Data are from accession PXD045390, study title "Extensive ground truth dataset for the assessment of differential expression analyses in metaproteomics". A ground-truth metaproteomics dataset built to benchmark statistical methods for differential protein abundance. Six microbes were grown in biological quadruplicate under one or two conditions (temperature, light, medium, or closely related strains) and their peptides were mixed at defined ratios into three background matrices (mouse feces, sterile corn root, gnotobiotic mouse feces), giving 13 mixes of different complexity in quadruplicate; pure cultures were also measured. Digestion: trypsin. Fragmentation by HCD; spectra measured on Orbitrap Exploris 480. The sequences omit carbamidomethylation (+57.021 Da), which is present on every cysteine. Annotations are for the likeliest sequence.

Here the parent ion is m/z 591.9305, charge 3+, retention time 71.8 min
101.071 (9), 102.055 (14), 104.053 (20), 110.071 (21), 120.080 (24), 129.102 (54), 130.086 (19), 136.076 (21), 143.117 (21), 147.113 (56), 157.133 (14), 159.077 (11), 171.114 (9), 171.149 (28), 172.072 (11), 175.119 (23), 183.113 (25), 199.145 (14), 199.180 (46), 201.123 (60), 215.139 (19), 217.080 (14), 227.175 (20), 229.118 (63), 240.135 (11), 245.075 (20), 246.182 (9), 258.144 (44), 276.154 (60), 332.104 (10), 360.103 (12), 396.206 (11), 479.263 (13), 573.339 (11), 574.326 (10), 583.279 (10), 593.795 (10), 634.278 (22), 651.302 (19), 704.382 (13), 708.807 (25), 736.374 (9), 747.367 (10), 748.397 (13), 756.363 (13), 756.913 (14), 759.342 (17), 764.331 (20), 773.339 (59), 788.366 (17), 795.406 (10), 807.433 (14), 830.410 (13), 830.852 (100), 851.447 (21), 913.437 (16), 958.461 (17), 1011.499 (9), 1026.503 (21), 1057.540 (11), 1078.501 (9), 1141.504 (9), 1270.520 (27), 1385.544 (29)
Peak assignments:
imm(E) 102.06
imm(F) 120.08
y(1)-18 129.10
y(1)-17 130.09
imm(Y) 136.08
y(1) 147.11
a(2) 201.12
int DE-28 217.08
b(2) 229.12
int DE 245.08
y(2)-18 258.14
y(2) 276.15
int DED 360.10
y(9)^2 593.80
y(10)^2 651.30
y(12)-18^2 764.33
y(12)^2 773.34
y(6) 795.41
y(13)^2 830.85
y(7) 958.46
y(8) 1057.54
First choice: LDEDDEVYRTFDEK
Confidence in the match: about even, 50%
Could also be: IDEDDEVYRTFDEK - about even, 50%
Observed mass: 1772.770 Da